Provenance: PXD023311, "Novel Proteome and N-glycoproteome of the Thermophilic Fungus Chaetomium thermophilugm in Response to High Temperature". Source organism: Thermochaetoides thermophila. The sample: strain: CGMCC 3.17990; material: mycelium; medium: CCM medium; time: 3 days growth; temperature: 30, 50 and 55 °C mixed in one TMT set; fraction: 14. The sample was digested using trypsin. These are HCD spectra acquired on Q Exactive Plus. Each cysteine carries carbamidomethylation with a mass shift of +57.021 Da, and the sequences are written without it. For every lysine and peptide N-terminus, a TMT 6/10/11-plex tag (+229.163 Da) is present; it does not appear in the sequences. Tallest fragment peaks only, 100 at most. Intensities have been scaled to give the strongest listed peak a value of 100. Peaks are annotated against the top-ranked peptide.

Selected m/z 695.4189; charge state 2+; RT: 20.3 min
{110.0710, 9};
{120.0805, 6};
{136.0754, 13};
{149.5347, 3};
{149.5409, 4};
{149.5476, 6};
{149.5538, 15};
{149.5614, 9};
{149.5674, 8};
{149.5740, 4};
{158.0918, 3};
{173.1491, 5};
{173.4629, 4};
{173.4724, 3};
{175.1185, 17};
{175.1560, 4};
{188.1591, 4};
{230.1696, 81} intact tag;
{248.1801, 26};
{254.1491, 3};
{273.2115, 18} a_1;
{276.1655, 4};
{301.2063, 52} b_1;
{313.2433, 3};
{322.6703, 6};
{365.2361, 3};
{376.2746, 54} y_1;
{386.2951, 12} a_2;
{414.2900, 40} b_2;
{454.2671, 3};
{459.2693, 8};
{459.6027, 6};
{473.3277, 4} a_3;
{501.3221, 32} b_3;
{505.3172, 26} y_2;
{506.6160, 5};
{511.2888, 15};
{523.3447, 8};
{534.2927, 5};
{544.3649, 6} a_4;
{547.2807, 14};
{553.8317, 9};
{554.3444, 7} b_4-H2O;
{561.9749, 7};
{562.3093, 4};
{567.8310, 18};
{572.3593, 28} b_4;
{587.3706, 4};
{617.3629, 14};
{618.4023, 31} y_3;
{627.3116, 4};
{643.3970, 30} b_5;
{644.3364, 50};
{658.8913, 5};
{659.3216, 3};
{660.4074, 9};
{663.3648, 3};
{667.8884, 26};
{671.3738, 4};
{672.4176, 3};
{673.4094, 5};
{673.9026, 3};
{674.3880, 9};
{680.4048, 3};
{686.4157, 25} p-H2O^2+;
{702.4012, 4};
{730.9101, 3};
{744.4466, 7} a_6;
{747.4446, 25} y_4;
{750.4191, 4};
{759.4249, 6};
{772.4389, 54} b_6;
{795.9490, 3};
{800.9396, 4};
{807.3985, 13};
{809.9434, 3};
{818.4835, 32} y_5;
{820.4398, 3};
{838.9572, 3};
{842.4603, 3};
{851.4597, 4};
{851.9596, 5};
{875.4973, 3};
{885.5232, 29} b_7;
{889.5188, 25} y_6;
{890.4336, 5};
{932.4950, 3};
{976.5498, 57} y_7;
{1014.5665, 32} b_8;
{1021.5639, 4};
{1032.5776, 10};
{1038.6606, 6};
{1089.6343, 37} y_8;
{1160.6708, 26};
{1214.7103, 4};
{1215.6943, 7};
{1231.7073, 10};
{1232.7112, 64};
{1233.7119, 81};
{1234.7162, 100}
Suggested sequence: ALSAAELEK [0.99]
Modifications: only the fixed ones; Calculated monoisotopic mass: 1388.8281 Da; Cleavages seen: 8 of 8; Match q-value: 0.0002; Protein: HMG box domain-containing protein (CTHT_0009550, G0S0C7); Taxon: Chaetomium thermophilum; Measured neutral mass: 1388.823 Da; Order not fixed by the main ion series: none